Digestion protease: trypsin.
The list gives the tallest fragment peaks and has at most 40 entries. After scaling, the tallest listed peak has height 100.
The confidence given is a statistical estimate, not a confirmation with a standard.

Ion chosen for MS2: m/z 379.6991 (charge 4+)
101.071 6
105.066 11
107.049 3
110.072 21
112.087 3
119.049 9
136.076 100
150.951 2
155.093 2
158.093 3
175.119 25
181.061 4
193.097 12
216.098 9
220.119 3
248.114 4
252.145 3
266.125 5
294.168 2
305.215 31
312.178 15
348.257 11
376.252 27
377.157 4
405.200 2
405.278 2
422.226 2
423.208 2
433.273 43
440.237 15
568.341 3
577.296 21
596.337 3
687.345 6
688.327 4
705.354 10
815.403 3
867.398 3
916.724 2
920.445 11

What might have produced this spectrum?
[TMTpro]-AGYSQQHQHR
Posterior probability: 99%
Other candidates: none found

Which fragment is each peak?
101.071 immonium Q
110.072 immonium H
112.087 immonium R-NH3
136.076 immonium Y
158.093 y1-NH3
175.119 y1
216.098 int SQ
266.125 int QH
294.168 y2-H2O
305.215 tag ion
312.178 y2
348.257 a1
376.252 b1
405.278 a2
422.226 y3-H2O
423.208 y3-NH3
433.273 b2
440.237 y3
568.341 a3
577.296 y4
596.337 b3
688.327 y5-NH3
705.354 y5
920.445 y7

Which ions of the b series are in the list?
b1, b2 and b3.

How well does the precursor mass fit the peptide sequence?
The expected m/z is 379.6989, making the error +0.6 ppm.